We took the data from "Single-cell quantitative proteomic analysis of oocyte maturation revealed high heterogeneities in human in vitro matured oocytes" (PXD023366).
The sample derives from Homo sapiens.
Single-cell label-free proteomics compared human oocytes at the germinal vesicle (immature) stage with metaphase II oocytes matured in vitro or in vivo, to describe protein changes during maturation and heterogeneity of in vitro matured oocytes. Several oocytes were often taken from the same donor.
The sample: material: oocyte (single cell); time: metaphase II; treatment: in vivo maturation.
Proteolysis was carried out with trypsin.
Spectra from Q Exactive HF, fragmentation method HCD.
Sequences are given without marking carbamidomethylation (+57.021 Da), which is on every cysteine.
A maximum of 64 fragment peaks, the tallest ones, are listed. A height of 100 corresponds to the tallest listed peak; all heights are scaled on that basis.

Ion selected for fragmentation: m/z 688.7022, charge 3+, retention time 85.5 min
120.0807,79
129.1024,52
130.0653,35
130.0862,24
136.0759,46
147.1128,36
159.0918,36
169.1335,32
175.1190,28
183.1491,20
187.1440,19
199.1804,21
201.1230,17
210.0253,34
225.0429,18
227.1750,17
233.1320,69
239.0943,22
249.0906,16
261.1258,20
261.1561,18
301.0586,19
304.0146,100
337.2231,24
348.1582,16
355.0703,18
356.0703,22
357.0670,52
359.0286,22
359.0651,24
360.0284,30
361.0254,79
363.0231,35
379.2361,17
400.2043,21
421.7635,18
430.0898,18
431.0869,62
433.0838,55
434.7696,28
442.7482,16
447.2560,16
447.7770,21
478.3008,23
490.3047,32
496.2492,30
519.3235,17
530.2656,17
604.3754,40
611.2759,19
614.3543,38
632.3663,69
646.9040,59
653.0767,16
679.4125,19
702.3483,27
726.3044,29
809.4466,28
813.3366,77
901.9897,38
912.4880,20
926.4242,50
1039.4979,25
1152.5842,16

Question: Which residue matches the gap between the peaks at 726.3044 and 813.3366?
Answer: Between the peaks lies a gap of 87.0322, matching serine (S), for which the residue mass is 87.0320.

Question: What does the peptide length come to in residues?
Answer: Number of residues: 19.

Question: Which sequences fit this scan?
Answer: M(+15.99)TVSLPGPILLLSDDSSFR
Match confidence: 90%

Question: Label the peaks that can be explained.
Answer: 175.1190 y1, 496.2492 y4, 611.2759 y5, 726.3044 y6, 813.3366 y7, 926.4242 y8, 1039.4979 y9, 1152.5842 y10, 249.0906 b2, 348.1582 b3, 702.3483 b7, 912.4880 b9, 530.2656 b5-18, 478.3008 internal-PGPIL, 120.0807 immonium F

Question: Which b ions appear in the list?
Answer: b2, b3, b7 and b9.

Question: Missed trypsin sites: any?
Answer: Zero.

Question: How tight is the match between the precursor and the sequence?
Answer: The deviation from the calculated m/z of 688.6942 is +11.6 ppm.

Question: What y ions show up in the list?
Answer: y1, y4, y5, y6, y7, y8, y9 and y10.